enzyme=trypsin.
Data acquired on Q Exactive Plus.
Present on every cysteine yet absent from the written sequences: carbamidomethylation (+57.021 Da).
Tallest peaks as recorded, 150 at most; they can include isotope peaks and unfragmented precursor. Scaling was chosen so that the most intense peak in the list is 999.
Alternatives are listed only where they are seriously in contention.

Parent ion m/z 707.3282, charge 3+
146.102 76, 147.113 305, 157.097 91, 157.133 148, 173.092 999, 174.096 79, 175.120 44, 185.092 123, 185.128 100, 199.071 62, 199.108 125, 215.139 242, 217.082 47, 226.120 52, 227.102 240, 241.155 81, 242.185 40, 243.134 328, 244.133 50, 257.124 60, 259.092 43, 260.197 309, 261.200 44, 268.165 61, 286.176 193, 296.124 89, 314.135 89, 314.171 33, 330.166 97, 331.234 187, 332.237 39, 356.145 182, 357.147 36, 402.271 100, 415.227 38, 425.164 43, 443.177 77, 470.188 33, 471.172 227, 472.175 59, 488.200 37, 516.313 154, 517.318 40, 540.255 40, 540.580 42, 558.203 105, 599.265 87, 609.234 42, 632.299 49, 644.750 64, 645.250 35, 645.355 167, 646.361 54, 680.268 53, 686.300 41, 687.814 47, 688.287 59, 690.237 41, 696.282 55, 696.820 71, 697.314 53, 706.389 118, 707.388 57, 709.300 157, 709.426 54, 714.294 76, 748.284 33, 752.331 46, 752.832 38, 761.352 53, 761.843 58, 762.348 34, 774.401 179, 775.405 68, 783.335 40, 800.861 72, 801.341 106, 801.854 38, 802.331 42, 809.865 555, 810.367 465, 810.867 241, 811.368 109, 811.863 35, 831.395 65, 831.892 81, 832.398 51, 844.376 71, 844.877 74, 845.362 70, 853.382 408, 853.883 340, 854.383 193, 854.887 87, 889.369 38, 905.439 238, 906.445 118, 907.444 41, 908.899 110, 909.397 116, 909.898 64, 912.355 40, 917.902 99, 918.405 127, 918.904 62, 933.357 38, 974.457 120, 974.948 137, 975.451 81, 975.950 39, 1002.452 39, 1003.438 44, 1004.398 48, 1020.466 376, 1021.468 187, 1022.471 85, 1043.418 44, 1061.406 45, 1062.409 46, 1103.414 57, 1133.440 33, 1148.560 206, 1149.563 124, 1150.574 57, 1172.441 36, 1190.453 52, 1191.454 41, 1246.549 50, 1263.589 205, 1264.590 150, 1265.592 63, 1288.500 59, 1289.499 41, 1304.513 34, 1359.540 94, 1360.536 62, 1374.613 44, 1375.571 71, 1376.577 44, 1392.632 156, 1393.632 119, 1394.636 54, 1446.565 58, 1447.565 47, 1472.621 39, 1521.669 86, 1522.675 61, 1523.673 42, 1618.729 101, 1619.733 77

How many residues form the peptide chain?
19 residues.

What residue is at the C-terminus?
K, lysine.

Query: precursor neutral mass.
2118.963 Da; that is (m/z − 1.00728) times 3.

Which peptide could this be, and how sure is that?
  TALESPEEDKDMEENAALK - 99%

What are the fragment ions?
| m/z | ion |
|---|---|
| 147.113 | y1 |
| 157.097 | int(SP-CO) |
| 157.133 | int(AL-CO) |
| 173.092 | b2 |
| 174.096 | b2 isotope |
| 185.092 | int(SP) |
| 185.128 | int(AL) |
| 199.071 | int(ES-H2O) |
| 199.108 | int(PE-CO) |
| 215.139 | int(LE-CO) |
| 217.082 | int(ES) |
| 227.102 | int(PE) |
| 242.185 | y2-H2O |
| 243.134 | int(LE) |
| 257.124 | int(NAA) |
| 259.092 | int(EE) |
| 260.197 | y2 |
| 261.200 | y2 isotope |
| 268.165 | b3-H2O |
| 286.176 | b3 |
| 296.124 | int(ESP-H2O) |
| 314.135 | int(ESP) |
| 314.171 | int(ALE) |
| 330.166 | int(LES) |
| 331.234 | y3 |
| 332.237 | y3 isotope |
| 356.145 | int(PEE) |
| 357.147 | int(PEE) isotope |
| 402.271 | y4 |
| 443.177 | int(ESPE) |
| 471.172 | int(PEED) |
| 472.175 | int(PEED) isotope |
| 488.200 | int(EDKD) |
| 516.313 | y5 |
| 517.318 | y5 isotope |
| 599.265 | b11-H2O++ |
| 632.299 | y11++ |
| 645.355 | y6 |
| 646.361 | y6 isotope |
| 687.814 | y12-H2O++ |
| 696.820 | y12++ |
| 714.294 | int(PEEDKD) |
| 752.331 | y13-H2O++ |
| 752.832 | y13-H2O++ isotope |
| 774.401 | y7 |
| 775.405 | y7 isotope |
| 800.861 | y14-H2O++ |
| 809.865 | y14++ |
| 810.367 | y14++ isotope |
| 810.867 | y14++ 2nd isotope |
| 811.368 | y14++ 3rd isotope |
| 844.376 | y15-H2O++ |
| 844.877 | y15-H2O++ isotope |
| 853.382 | y15++ |
| 853.883 | y15++ isotope |
| 854.383 | y15++ 2nd isotope |
| 854.887 | y15++ 3rd isotope |
| 905.439 | y8 |
| 906.445 | y8 isotope |
| 907.444 | y8 2nd isotope |
| 908.899 | y16-H2O++ |
| 909.397 | y16-H2O++ isotope |
| 909.898 | y16-H2O++ 2nd isotope |
| 917.902 | y16++ |
| 918.405 | y16++ isotope |
| 918.904 | y16++ 2nd isotope |
| 1002.452 | y9-H2O |
| 1003.438 | y9-NH3 |
| 1020.466 | y9 |
| 1021.468 | y9 isotope |
| 1022.471 | y9 2nd isotope |
| 1148.560 | y10 |
| 1149.563 | y10 isotope |
| 1150.574 | y10 2nd isotope |
| 1263.589 | y11 |
| 1264.590 | y11 isotope |
| 1265.592 | y11 2nd isotope |
| 1374.613 | y12-H2O |
| 1392.632 | y12 |
| 1393.632 | y12 isotope |
| 1394.636 | y12 2nd isotope |
| 1521.669 | y13 |
| 1522.675 | y13 isotope |
| 1523.673 | y13 2nd isotope |
| 1618.729 | y14 |
| 1619.733 | y14 isotope |